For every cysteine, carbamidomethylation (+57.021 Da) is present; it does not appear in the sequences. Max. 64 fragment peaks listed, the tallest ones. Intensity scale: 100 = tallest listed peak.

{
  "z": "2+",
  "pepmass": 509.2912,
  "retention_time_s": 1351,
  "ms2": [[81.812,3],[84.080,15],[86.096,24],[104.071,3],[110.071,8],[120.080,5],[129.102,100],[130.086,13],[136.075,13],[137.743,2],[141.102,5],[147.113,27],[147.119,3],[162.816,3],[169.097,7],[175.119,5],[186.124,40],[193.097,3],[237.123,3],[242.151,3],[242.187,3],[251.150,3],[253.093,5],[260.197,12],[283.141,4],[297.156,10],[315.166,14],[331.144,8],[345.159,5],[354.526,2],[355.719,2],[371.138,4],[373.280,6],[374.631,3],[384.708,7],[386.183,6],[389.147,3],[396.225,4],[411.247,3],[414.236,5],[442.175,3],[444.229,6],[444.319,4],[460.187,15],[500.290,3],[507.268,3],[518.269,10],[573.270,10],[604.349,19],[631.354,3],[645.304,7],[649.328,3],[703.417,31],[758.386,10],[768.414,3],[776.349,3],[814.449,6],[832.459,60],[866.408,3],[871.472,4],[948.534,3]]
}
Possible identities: {"GKEVCAIIK": "almost certain"}
Mods: only the fixed ones | Molecular formula: C44H80N12O13S | Explained intensity: 77% | Bonds covered: 7 of 8
Fragment annotation: 84.080 Imm-K-NH3 | 86.096 Imm-L/I | 129.102 y1-H2O | 130.086 y1-NH3 | 147.113 y1 | 169.097 b2-NH3 | 186.124 b2 | 242.187 y2-H2O | 260.197 y2 | 297.156 b3-H2O | 315.166 b3 | 331.144 int. VCA | 345.159 int. CAI | 371.138 int. EVC-H2O | 373.280 y3 | 389.147 int. EVC | 396.225 b4-H2O | 414.236 b4 | 444.229 int. VCAI | 444.319 y4 | 460.187 int. EVCA | 500.290 precursor-H2O^2 | 604.349 y5 | 645.304 b6 | 703.417 y6 | 758.386 b7 | 814.449 y7-H2O | 832.459 y7 | 871.472 b8

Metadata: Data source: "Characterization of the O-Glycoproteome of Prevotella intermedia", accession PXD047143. Species of origin: Prevotella intermedia ATCC 25611 = DSM 20706. Experimental condition: strain: ATCC 25611. Proteins were digested with trypsin. Mass spectrometer: Orbitrap Fusion Lumos.